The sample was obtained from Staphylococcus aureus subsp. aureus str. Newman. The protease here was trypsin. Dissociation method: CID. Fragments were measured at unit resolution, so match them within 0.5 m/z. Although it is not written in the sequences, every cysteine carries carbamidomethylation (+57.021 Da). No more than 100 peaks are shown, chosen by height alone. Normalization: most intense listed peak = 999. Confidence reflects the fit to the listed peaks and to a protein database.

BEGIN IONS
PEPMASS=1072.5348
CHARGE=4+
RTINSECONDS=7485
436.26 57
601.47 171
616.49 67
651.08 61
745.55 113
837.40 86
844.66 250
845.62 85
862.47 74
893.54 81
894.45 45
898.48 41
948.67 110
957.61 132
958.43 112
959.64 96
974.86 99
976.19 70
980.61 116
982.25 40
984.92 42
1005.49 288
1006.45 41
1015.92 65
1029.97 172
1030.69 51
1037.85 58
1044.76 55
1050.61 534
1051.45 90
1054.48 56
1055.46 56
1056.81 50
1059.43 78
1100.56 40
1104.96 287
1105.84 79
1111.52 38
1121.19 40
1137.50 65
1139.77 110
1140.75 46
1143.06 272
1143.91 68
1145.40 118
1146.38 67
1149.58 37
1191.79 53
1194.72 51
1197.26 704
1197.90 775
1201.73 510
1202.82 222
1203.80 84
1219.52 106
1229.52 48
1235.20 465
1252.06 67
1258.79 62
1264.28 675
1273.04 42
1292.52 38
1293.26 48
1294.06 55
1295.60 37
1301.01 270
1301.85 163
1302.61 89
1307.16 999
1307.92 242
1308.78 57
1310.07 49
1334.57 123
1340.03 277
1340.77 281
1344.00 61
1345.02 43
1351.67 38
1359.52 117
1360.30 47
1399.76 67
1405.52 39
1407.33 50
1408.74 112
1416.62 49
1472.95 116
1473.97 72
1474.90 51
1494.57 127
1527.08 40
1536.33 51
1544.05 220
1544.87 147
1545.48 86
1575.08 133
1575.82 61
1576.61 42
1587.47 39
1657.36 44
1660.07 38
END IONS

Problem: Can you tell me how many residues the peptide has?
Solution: It has 38 residues.

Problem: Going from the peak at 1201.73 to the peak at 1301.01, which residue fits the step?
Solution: Peak-to-peak difference 99.28; matches valine (V), residue mass 99.07.

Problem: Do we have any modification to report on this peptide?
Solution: No reportable modification.

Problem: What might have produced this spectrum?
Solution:
* GNVVESIYNYPTHQTFFSSSDKLSIGDVPFIVEESKPR (0.99)

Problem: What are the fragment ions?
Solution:
1197.26,y31+++
1050.61,y28+++
1201.73,y10+
1104.96,y9+ or y29+++
1301.01,y11+
844.66,y7+
1202.82,y10+ isotope
1544.05,b28++
1029.97,b28+++
601.47,y10++
1301.85,y11+ isotope
1575.08,y28++
957.61,y8+
1494.57,b27++
1472.95,y13+
745.55,y6+
1139.77,b10+
1219.52,y22++
837.40,y15++
1473.97,y13+ isotope
616.49,y5+
1407.33,y25++
1140.75,b10+ isotope

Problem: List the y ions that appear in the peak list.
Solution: y5, y6, y7, y8, y10, y11, y13, y15, y22, y25, y28 and y31.

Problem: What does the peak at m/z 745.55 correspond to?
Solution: m/z 745.55, ion y6+, the last 6 residues (EESKPR), charge 1+.